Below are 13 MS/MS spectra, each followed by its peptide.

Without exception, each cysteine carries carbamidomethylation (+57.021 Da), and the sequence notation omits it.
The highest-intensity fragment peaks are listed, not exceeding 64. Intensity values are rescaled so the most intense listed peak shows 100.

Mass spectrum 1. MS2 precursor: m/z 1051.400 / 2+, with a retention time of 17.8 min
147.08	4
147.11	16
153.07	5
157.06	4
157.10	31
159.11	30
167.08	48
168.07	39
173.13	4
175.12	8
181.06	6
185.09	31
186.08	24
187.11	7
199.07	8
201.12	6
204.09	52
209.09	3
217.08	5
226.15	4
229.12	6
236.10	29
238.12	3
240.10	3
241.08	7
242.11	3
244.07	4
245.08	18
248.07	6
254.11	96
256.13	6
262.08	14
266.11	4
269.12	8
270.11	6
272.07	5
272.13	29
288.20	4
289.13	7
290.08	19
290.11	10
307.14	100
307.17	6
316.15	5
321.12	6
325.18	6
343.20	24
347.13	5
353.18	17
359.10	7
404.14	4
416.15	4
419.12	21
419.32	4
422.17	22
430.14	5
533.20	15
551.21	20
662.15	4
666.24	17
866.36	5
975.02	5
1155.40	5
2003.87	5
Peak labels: {"147.11": "y1", "157.10": "a2", "159.11": "internal SV-CO", "167.08": "b2-H2O", "173.13": "internal SI-CO", "185.09": "b2", "187.11": "internal SV", "201.12": "internal SI", "217.08": "internal DE-CO", "229.12": "internal VE", "244.07": "internal TC-H2O", "245.08": "internal DE", "248.07": "internal CS", "254.11": "b3-H2O", "262.08": "internal TC", "272.07": "internal CE-H2O", "272.13": "b3", "289.13": "y2-H2O", "290.08": "internal CE", "290.11": "y2-NH3", "307.14": "y2", "316.15": "internal SVE", "353.18": "b4-H2O", "419.12": "internal CEE", "422.17": "y3", "533.20": "y4-H2O", "551.21": "y4", "666.24": "y5", "866.36": "y7"}
Putative peptide: PSSVEGTCEECSIDEDCK (90%)
PTMs: only the fixed ones
Monoisotopic mass: 2100.7922 Da
Intensity explained: 66%
From protein: Uromodulin (UMOD, P07911)
Position in protein: 290-307

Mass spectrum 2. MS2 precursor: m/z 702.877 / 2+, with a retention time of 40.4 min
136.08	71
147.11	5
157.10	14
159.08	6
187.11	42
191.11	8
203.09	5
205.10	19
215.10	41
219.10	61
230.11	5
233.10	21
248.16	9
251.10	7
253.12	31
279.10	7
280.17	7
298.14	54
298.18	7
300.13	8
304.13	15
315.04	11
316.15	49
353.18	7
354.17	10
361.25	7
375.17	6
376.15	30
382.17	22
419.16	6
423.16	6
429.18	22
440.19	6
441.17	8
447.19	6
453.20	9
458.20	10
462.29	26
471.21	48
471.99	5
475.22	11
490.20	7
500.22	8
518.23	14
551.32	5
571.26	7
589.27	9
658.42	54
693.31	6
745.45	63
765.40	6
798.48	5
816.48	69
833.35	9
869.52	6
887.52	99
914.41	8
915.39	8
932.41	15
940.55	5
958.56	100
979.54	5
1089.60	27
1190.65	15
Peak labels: {"147.11": "y1", "159.08": "internal AS", "187.11": "a2", "203.09": "internal MA", "205.10": "internal TM-CO", "215.10": "b2", "230.11": "internal AAS", "233.10": "internal TM", "248.16": "y2", "280.17": "internal PVT-H2O", "298.14": "b3-H2O", "298.18": "internal PVT", "304.13": "internal TMA", "316.15": "b3", "361.25": "y3", "375.17": "internal TMAA", "429.18": "b4-H2O", "462.29": "y4", "500.22": "b5-H2O", "518.23": "b5", "571.26": "b6-H2O", "589.27": "b6", "658.42": "y6", "745.45": "y7", "798.48": "y8-H2O", "816.48": "y8", "869.52": "y9-H2O", "887.52": "y9", "940.55": "y10-H2O", "958.56": "y10", "1089.60": "y11", "1190.65": "y12"}
Putative peptide: DVTMAAASPVTLTK (99%)
PTMs: none
Monoisotopic mass: 1403.7330 Da
Intensity explained: 64%
From protein: Uncharacterized protein C11orf24 (C11orf24, Q96F05)
Position in protein: 54-67

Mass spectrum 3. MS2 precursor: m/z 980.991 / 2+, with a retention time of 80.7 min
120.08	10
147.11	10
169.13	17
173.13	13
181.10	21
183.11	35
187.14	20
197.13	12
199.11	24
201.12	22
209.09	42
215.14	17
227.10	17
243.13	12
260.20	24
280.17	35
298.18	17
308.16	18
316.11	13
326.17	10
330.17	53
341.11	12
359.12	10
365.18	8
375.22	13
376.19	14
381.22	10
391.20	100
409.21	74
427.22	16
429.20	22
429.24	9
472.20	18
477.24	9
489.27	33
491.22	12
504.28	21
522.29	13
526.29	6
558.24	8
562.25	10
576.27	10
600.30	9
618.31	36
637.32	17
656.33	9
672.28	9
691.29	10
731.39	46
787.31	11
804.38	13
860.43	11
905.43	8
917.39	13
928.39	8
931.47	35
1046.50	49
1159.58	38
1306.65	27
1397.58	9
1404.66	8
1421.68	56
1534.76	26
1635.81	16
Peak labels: {"120.08": "F immonium", "147.11": "y1", "169.13": "internal PV-CO", "173.13": "internal VT-CO", "183.11": "internal VT-H2O", "187.14": "internal TL-CO", "197.13": "internal PV", "199.11": "a2", "201.12": "internal VT", "209.09": "b2-H2O", "215.14": "internal TL", "227.10": "b2", "243.13": "internal EL", "260.20": "y2", "298.18": "a3", "308.16": "b3-H2O", "316.11": "internal DAE", "326.17": "b3", "330.17": "internal TLD", "341.11": "internal END-H2O", "359.12": "internal END", "375.22": "y3", "376.19": "internal LDF", "409.21": "b4-H2O", "427.22": "b4", "429.20": "internal LDAE", "429.24": "internal VTLD", "472.20": "internal LEND", "477.24": "internal TLDF", "489.27": "y4", "491.22": "internal DFLD", "522.29": "b5-H2O", "526.29": "internal PVTLD", "600.30": "y5-H2O", "618.31": "y5", "637.32": "b6-H2O", "731.39": "y6", "860.43": "y7", "931.47": "y8", "1046.50": "y9", "1159.58": "y10", "1306.65": "y11", "1404.66": "y12-NH3", "1421.68": "y12", "1534.76": "y13", "1635.81": "y14"}
Putative peptide: EPVTLDFLDAELENDIK (99%)
PTMs: none
Monoisotopic mass: 1959.9677 Da
Intensity explained: 77%
From protein: Voltage-dependent calcium channel subunit alpha-2/delta-1 (CACNA2D1, P54289)
Position in protein: 555-571

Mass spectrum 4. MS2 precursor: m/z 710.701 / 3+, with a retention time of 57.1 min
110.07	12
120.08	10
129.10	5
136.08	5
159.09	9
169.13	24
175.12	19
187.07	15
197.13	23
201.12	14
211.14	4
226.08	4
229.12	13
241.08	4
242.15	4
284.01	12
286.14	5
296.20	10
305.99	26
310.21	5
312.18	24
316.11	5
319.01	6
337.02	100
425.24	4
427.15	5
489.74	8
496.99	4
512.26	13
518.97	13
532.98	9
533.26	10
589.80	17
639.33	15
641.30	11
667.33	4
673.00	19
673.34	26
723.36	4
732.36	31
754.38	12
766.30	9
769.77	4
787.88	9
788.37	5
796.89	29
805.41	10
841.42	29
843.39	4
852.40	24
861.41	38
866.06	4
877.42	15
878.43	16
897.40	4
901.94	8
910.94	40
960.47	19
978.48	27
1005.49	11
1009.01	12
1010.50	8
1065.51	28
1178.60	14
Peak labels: {"110.07": "H immonium", "169.13": "internal PV-CO", "175.12": "y1", "187.07": "internal EG", "197.13": "internal PV", "201.12": "internal LS", "211.14": "b2", "229.12": "internal VE", "286.14": "internal GEV", "296.20": "internal PVV", "310.21": "b3", "312.18": "y2", "316.11": "internal EEG", "489.74": "y8++", "512.26": "y4", "533.26": "y9++", "589.80": "y10++", "639.33": "y11++", "641.30": "y5", "673.00": "y18+++", "673.34": "y18+++ iso1", "723.36": "y13-H2O++", "732.36": "y13++", "754.38": "y6", "787.88": "y14-H2O++", "788.37": "y14-NH3++", "796.89": "y14++", "841.42": "y7", "852.40": "y15-H2O++", "861.41": "y15++", "901.94": "y16-H2O++", "910.94": "y16++", "960.47": "y17++", "978.48": "y8", "1009.01": "y18++", "1065.51": "y9", "1178.60": "y10"}
Putative peptide: LPVVEEGEVLSHSLEAEHR (99%)
PTMs: none
Monoisotopic mass: 2129.0753 Da
Intensity explained: 67%
From protein: Vasculin-like protein 1 (GPBP1L1, Q9HC44)
Position in protein: 372-390

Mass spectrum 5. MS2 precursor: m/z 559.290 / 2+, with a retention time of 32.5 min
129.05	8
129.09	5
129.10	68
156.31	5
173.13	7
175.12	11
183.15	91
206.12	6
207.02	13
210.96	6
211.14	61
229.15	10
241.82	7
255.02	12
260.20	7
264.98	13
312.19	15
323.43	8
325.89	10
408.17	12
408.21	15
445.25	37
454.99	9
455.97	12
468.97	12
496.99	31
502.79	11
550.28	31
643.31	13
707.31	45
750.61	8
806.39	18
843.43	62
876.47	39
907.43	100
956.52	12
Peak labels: {"175.12": "y1", "183.15": "a2", "211.14": "b2", "312.19": "b3", "445.25": "y4", "550.28": "precursor-H2O++", "643.31": "y6-CH4SO", "707.31": "y6", "806.39": "y7", "843.43": "y8-CH4SO", "907.43": "y8"}
Putative peptide: PLTVM(ox)DGVNR (90%)
PTMs: oxidation on M5
Monoisotopic mass: 1116.5597 Da
Intensity explained: 58%
From protein: E3 ubiquitin-protein ligase HERC2 (HERC2, O95714)
Position in protein: 3654-3663

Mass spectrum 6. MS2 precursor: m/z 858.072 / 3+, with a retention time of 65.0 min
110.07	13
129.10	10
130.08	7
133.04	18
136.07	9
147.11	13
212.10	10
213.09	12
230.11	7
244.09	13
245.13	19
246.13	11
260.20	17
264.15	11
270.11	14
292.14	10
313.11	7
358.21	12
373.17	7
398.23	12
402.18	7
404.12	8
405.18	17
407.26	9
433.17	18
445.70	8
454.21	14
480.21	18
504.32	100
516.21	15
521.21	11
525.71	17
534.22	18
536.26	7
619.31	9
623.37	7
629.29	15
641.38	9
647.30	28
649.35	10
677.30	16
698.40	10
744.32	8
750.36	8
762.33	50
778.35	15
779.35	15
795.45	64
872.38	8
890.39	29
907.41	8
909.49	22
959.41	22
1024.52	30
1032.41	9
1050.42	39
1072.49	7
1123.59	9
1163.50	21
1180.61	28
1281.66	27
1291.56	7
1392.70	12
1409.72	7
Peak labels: {"110.07": "H immonium", "129.10": "y1-H2O", "130.08": "y1-NH3", "133.04": "C(cam) immonium", "136.07": "Y immonium", "147.11": "y1", "212.10": "internal NP", "213.09": "b2", "230.11": "internal QT", "244.09": "internal DQ", "245.13": "internal PF", "260.20": "y2", "270.11": "b3", "292.14": "internal PGH", "358.21": "internal PFI", "373.17": "internal TGVD", "398.23": "y7++", "402.18": "internal QCI", "404.12": "internal DQC", "405.18": "a4", "407.26": "y3", "433.17": "b4", "504.32": "y4", "516.21": "b5-H2O", "534.22": "b5", "536.26": "internal PGHPF", "619.31": "a6", "629.29": "b6-H2O", "641.38": "y5", "647.30": "b6", "649.35": "internal PGHPFI", "698.40": "y6", "744.32": "b7-H2O", "762.33": "b7", "795.45": "y7", "872.38": "b8-H2O", "890.39": "b8", "909.49": "y8", "1024.52": "y9", "1032.41": "b9-H2O", "1050.42": "b9", "1123.59": "y10", "1163.50": "b10", "1180.61": "y11", "1281.66": "y12", "1291.56": "b11", "1392.70": "y13-NH3", "1409.72": "y13"}
Putative peptide: PN(deam)GYTLDQCIQTGVDNPGHPFIK (99%)
PTMs: deamidation on N2
Monoisotopic mass: 2571.2064 Da
Intensity explained: 82%
From protein: Creatine kinase S-type, mitochondrial (CKMT2, P17540)
Position in protein: 82-104

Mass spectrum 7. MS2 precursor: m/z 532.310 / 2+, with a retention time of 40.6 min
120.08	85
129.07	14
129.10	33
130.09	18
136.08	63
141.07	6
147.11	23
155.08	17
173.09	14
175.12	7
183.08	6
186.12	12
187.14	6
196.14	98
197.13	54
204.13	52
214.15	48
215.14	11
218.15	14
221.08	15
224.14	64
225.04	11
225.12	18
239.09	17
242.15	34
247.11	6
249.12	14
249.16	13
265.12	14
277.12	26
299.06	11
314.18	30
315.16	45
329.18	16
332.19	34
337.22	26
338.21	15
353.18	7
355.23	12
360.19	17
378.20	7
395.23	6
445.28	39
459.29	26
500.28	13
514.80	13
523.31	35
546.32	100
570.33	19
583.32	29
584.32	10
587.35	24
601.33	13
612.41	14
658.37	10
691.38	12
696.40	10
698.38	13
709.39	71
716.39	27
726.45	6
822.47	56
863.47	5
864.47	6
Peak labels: {"129.10": "y1-H2O", "130.09": "y1-NH3", "136.08": "Y immonium", "147.11": "y1", "186.12": "y2-H2O", "187.14": "internal TL-CO", "197.13": "internal TL-H2O", "204.13": "y2", "214.15": "a2", "215.14": "internal TL", "224.14": "b2-H2O", "225.12": "b2-NH3", "242.15": "b2", "247.11": "internal YT-H2O", "265.12": "internal YT", "314.18": "y3-H2O", "315.16": "y3-NH3", "332.19": "y3", "337.22": "b3-H2O", "338.21": "b3-NH3", "355.23": "b3", "360.19": "internal LYT-H2O", "378.20": "internal LYT", "445.28": "y4", "500.28": "b4-H2O", "523.31": "precursor-H2O++", "546.32": "y5", "601.33": "b5-H2O", "691.38": "y6-H2O", "709.39": "y6", "822.47": "y7"}
Putative peptide: QLLYTLQGK (99%)
PTMs: none
Monoisotopic mass: 1062.6073 Da
Intensity explained: 62%
From protein: Outer kinetochore KNL1 complex subunit ZWINT (ZWINT, O95229)
Position in protein: 214-222

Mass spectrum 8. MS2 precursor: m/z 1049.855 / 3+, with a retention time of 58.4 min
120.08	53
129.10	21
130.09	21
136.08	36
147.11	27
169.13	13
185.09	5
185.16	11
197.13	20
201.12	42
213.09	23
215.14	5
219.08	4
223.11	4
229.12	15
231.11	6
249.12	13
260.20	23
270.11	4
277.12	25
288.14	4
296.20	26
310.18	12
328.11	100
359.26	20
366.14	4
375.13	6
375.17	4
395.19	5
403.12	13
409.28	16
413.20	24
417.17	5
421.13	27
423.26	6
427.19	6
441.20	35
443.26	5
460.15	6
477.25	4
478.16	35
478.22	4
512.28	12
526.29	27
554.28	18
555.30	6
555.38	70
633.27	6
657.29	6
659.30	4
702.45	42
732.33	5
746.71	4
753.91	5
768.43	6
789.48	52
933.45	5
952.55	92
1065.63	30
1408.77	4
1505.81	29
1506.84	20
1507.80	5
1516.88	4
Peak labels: {"120.08": "F immonium", "129.10": "y1-H2O", "130.09": "y1-NH3", "136.08": "Y immonium", "147.11": "y1", "169.13": "internal VP-CO", "185.09": "internal PD-CO", "197.13": "internal VP", "201.12": "internal IS", "213.09": "internal PD", "219.08": "internal SM", "229.12": "internal DL", "249.12": "a2", "260.20": "y2", "277.12": "b2", "288.14": "internal MGV", "296.20": "internal PVV", "328.11": "internal PDD", "359.26": "y3", "375.17": "internal VSMG", "409.28": "internal PVVI", "441.20": "internal PDDL", "443.26": "internal FPVV", "554.28": "internal PDDLL", "555.38": "y5", "633.27": "b6-H2O", "702.45": "y6", "732.33": "b7-H2O", "789.48": "y7", "952.55": "y8", "1065.63": "y9", "1408.77": "y12", "1505.81": "y13"}
Putative peptide: EFVSMGVISDGNSYGVPDDLLYSFPVVIK (90%)
PTMs: none
Monoisotopic mass: 3146.5522 Da
Intensity explained: 76%
From protein: Malate dehydrogenase, cytoplasmic (MDH1, P40925)
Position in protein: 265-293

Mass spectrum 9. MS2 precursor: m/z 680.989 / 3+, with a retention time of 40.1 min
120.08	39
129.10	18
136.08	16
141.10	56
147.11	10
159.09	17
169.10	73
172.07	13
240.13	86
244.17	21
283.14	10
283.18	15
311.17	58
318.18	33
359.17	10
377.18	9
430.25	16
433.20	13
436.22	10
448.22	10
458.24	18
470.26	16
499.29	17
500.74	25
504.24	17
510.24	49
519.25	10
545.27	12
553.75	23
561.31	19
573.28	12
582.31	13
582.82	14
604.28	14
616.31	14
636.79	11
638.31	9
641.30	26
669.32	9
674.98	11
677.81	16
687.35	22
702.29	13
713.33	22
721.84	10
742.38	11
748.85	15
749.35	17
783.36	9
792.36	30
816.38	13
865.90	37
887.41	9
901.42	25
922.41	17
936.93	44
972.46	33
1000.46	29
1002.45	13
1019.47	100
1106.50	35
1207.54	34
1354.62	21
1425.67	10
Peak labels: {"120.08": "F immonium", "129.10": "y1-H2O", "141.10": "a2", "147.11": "y1", "169.10": "b2", "172.07": "internal GN", "240.13": "b3", "283.18": "a4", "311.17": "b4", "318.18": "y3", "377.18": "internal AAFS", "433.20": "y4", "458.24": "b5", "504.24": "y5", "510.24": "y10++", "545.27": "b6", "553.75": "y11++", "604.28": "y12++", "616.31": "b7", "641.30": "y6", "674.98": "precursor-H2O+++", "677.81": "y13++", "687.35": "b8", "713.33": "y14++", "748.85": "y15++", "749.35": "y15++ iso1", "783.36": "y16-H2O++", "792.36": "y16++", "865.90": "y17++", "901.42": "y18++", "922.41": "y9", "936.93": "y19++", "972.46": "y20++", "1019.47": "y10", "1106.50": "y11", "1207.54": "y12", "1354.62": "y13"}
Putative peptide: PAAAFSAAFTSPGSHHAN(deam)GNK (98%)
PTMs: deamidation on N18
Monoisotopic mass: 2039.9450 Da
Intensity explained: 74%
From protein: Vasculin-like protein 1 (GPBP1L1, Q9HC44)
Position in protein: 206-226

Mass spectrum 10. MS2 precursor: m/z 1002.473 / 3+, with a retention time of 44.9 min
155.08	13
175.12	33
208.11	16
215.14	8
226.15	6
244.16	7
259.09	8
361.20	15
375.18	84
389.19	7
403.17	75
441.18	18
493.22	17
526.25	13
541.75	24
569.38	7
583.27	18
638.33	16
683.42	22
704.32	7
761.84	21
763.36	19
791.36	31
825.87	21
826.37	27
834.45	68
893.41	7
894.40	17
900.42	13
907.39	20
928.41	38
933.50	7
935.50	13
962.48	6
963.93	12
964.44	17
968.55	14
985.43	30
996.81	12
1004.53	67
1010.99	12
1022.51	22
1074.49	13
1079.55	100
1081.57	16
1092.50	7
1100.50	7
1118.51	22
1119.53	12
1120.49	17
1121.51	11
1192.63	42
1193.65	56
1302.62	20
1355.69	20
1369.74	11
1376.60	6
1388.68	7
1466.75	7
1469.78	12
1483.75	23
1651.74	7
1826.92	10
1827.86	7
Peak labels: {"155.08": "internal GP", "175.12": "y1", "375.18": "a4", "389.19": "internal GPHP", "403.17": "b4", "441.18": "internal PPMD", "493.22": "b10++", "526.25": "internal PPGHH", "541.75": "b11++", "583.27": "internal PPGHHG", "638.33": "y6", "704.32": "b14++", "761.84": "b15++", "763.36": "a8", "791.36": "b8", "825.87": "b16++", "826.37": "b16++ iso1", "834.45": "y8", "900.42": "a9", "907.39": "b17++", "928.41": "b9", "935.50": "y9", "963.93": "b18++", "964.44": "b18++ iso1", "985.43": "b10", "1004.53": "y10-H2O", "1010.99": "y19++", "1079.55": "y11", "1192.63": "y12", "1355.69": "y13", "1483.75": "y14"}
Putative peptide: (pyro)-QGPHPPGHHGPPPMDQYLGSTPVGSGVYR (99%)
PTMs: cyclisation to pyroglutamate on the N-terminus
Monoisotopic mass: 3004.4039 Da
Intensity explained: 69%
From protein: Splicing factor 1 (SF1, Q15637)
Position in protein: 434-462

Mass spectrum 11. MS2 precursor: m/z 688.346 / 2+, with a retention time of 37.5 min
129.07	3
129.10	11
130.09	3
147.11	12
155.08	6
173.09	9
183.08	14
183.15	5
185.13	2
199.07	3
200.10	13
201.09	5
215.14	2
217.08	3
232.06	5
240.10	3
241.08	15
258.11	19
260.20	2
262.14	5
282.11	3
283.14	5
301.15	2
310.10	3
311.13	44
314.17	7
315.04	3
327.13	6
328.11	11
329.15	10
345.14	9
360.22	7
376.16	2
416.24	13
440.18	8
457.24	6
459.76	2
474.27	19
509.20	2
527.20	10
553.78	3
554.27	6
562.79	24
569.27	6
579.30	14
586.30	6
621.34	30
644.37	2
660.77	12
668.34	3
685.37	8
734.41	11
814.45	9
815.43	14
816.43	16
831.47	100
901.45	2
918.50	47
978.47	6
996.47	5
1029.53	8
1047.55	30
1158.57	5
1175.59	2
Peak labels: {"129.10": "y1-H2O", "130.09": "y1-NH3", "147.11": "y1", "173.09": "a2", "183.08": "b2-H2O", "199.07": "internal ES-H2O", "200.10": "internal AQ", "201.09": "b2", "217.08": "internal ES", "240.10": "internal QE-H2O", "258.11": "internal QE", "301.15": "a3", "311.13": "b3-H2O", "327.13": "internal QES-H2O", "329.15": "b3", "345.14": "internal QES", "360.22": "y3", "416.24": "y7++", "440.18": "b4-H2O", "457.24": "y4-NH3", "459.76": "y8++", "474.27": "y4", "527.20": "b5-H2O", "579.30": "y10-H2O++", "586.30": "internal PLFNN", "621.34": "y5", "685.37": "internal PLFNNV", "734.41": "y6", "814.45": "y7-NH3", "831.47": "y7", "918.50": "y8", "1029.53": "y9-H2O", "1047.55": "y9", "1158.57": "y10-NH3"}
Putative peptide: EAQESPLFNNVK (99%)
PTMs: none
Monoisotopic mass: 1374.6779 Da
Intensity explained: 73%
From protein: Vacuolar protein-sorting-associated protein 25 (VPS25, Q9BRG1)
Position in protein: 53-64

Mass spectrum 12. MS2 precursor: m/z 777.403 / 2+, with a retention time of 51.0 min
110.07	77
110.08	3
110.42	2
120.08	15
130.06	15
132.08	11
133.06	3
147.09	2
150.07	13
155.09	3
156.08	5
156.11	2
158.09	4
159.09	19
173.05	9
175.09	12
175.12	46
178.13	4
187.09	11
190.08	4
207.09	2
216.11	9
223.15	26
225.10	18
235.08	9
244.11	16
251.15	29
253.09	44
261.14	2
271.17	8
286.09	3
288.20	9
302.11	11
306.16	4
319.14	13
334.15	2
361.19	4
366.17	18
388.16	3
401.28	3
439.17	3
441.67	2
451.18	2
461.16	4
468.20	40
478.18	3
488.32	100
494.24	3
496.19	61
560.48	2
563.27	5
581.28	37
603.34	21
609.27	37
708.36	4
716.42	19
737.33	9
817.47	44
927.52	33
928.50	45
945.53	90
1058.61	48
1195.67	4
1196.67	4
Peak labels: {"110.07": "H immonium", "158.09": "y1-NH3", "159.09": "W immonium", "175.12": "y1", "216.11": "a2", "223.15": "internal HI-CO", "225.10": "internal DH-CO", "244.11": "b2", "251.15": "internal HI", "253.09": "internal DH", "271.17": "y2-NH3", "288.20": "y2", "302.11": "internal WD", "366.17": "internal DHI", "401.28": "y3", "439.17": "internal WDH", "468.20": "a4", "478.18": "b4-H2O", "488.32": "y4", "494.24": "internal DHIQ", "496.19": "b4", "581.28": "a5", "603.34": "y5", "609.27": "b5", "716.42": "y6", "737.33": "b6", "817.47": "y7", "927.52": "y8-H2O", "928.50": "y8-NH3", "945.53": "y8", "1058.61": "y9", "1195.67": "y10", "1196.67": "y10 iso1"}
Putative peptide: GWDHIQTIDSLLR (99%)
PTMs: none
Monoisotopic mass: 1552.7998 Da
Intensity explained: 84%
From protein: Nuclear protein AMMECR1 (AMMECR1, Q9Y4X0)
Position in protein: 264-276

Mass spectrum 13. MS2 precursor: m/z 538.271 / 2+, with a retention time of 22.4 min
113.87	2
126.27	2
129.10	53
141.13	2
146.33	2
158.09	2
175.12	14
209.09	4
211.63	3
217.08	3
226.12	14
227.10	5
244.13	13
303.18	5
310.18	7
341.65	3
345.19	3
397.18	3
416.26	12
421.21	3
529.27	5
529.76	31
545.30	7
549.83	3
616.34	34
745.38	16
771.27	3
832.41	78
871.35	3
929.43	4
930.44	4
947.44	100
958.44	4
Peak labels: {"158.09": "y1-NH3", "175.12": "y1", "217.08": "internal SE", "226.12": "b2-H2O", "227.10": "b2-NH3", "244.13": "b2", "303.18": "y2", "416.26": "y3", "529.27": "precursor-H2O++", "529.76": "precursor-NH3++", "545.30": "y4", "616.34": "y5", "745.38": "y6", "832.41": "y7", "929.43": "y8-H2O", "930.44": "y8-H2O iso1", "947.44": "y8"}
Putative peptide: KDSEAELQR (99%)
PTMs: none
Monoisotopic mass: 1074.5306 Da
Intensity explained: 78%
From protein: Septin-7 (SEPTIN7, Q16181)
Position in protein: 373-381

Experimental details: Source species: Homo sapiens. Precursor fragmentation: HCD.